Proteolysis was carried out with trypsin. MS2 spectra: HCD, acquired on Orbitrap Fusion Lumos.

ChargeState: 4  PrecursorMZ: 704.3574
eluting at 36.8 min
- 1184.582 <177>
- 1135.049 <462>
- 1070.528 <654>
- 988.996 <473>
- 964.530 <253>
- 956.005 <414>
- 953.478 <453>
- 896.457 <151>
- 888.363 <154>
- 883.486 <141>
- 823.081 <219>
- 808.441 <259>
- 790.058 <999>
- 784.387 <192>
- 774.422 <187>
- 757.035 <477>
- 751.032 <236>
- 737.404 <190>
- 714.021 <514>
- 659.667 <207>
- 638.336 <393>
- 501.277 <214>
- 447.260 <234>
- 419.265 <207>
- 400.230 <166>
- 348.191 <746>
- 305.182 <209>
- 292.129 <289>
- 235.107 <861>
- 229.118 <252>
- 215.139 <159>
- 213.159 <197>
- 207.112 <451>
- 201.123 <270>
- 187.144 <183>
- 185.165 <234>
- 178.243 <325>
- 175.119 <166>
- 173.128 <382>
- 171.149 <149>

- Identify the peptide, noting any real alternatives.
  YALVVEYANEDARQEVGVAVHTPQR
Certainty: 0.99

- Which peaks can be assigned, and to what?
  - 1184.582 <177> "y21++"
- 1135.049 <462> "y20++"
- 1070.528 <654> "y19++"
- 988.996 <473> "y18++"
- 964.530 <253> "y9"
- 956.005 <414> "none"
- 953.478 <453> "y17++"
- 896.457 <151> "y16++"
- 888.363 <154> "none"
- 883.486 <141> "none"
- 823.081 <219> "y22+++"
- 808.441 <259> "y7"
- 790.058 <999> "y21+++"
- 784.387 <192> "none"
- 774.422 <187> "y14++"
- 757.035 <477> "y20+++"
- 751.032 <236> "none"
- 737.404 <190> "y6"
- 714.021 <514> "y19+++"
- 659.667 <207> "y18+++"
- 638.336 <393> "y5"
- 501.277 <214> "y4"
- 447.260 <234> "b4"
- 419.265 <207> "a4"
- 400.230 <166> "y3"
- 348.191 <746> "b3"
- 305.182 <209> "none"
- 292.129 <289> "none"
- 235.107 <861> "b2"
- 229.118 <252> "VE internal"
- 215.139 <159> "none"
- 213.159 <197> "LV internal"
- 207.112 <451> "a2"
- 201.123 <270> "VE-CO internal"
- 187.144 <183> "none"
- 185.165 <234> "LV-CO internal"
- 178.243 <325> "none"
- 175.119 <166> "y1"
- 173.128 <382> "none"
- 171.149 <149> "none"

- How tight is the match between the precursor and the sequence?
  With a calculated m/z of 704.3597, the error comes to -3.3 ppm.

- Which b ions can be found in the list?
  b2, b3 and b4.